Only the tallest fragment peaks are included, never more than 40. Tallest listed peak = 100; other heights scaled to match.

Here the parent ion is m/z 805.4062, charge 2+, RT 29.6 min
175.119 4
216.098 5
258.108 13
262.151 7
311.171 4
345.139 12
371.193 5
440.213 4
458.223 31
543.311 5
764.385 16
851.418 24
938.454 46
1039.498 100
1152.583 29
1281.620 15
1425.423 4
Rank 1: LSQEITSSSTTNVSR (0.99)
Modifications: none
Intensity explained: 97%
Bonds covered: 8 of 14
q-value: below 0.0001
From protein: Talin-1 (A0A7M7H5R8)
Neutral mass: 1608.798 Da
Assignments: 175.12 -> y1 | 216.10 -> internal SQ | 258.11 -> internal QE | 262.15 -> y2 | 311.17 -> b3-H2O | 345.14 -> internal SQE | 371.19 -> internal QEI | 440.21 -> b4-H2O | 458.22 -> b4 | 764.39 -> y7 | 851.42 -> y8 | 938.45 -> y9 | 1039.50 -> y10 | 1152.58 -> y11 | 1281.62 -> y12

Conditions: This sample is of Nasonia vitripennis origin. Digestion was done with trypsin. Instrument: Q Exactive HF.